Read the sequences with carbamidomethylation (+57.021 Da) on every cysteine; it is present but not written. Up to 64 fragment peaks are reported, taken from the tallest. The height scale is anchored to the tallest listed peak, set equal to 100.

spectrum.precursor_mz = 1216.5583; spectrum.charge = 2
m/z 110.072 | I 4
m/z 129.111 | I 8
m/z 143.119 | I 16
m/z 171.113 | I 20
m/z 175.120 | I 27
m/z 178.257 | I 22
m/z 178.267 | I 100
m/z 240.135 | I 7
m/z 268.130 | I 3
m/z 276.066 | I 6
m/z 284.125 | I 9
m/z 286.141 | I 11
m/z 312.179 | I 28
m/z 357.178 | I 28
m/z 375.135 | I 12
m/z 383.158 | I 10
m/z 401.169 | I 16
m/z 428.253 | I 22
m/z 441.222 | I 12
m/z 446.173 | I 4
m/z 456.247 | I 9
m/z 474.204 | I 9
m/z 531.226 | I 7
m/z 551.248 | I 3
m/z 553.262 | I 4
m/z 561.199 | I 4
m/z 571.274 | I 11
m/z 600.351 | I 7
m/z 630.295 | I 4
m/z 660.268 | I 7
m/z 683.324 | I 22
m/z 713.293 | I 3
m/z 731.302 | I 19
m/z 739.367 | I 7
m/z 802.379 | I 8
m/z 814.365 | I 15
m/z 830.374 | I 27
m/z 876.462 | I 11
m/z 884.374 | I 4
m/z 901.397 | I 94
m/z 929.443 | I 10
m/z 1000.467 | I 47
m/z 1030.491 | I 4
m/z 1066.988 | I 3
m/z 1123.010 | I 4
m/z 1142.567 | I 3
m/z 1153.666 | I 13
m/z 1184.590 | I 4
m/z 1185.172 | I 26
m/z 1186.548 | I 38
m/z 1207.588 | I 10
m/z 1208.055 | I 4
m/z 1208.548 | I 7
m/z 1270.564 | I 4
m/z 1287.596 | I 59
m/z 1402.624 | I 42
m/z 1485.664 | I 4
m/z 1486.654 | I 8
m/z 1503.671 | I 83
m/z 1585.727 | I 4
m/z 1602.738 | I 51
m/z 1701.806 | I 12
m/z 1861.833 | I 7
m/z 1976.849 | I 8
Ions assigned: 175.12 [y1], 312.18 [y2], 441.22 [y3], 683.32 [y5], 814.37 [y6], 901.40 [y7], 1000.47 [y8], 1186.55 [y9], 1287.60 [y10], 1402.62 [y11], 1503.67 [y12], 1602.74 [y13], 1701.81 [y14], 1861.83 [y15], 1976.85 [y16], 1066.99 [y18 2+], 171.11 [b2], 357.18 [b4], 456.25 [b5], 571.27 [b6], 731.30 [b7], 830.37 [b8], 929.44 [b9], 1030.49 [b10], 884.37 [y7-NH3], 1270.56 [y10-NH3], 1485.66 [y12-H2O], 1486.65 [y12-NH3], 553.26 [b6-H2O], 713.29 [b7-H2O], 143.12 [a2], 428.25 [a5], 802.38 [a8], 268.13 [VEG-H2O internal], 276.07 [DC internal], 286.14 [VEG internal], 375.14 [VDC internal], 401.17 [EGVD internal], 474.20 [VDCV internal], 110.07 [immonium H]
Best candidate: AVEGVDCVVTDTWVSMNQEHR, probability 0.99
Chemical formula: C101H158N30O36S2
Calculated mass: 2431.0896 Da
Intensity explained: 74%
Observed mass: 2431.102 Da

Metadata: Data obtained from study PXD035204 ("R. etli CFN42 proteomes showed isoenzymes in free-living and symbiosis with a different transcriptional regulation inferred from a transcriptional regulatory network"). The sample originates from Rhizobium etli CFN 42. Protein cleavage by trypsin. Note that the data were acquired on LTQ with HCD fragmentation.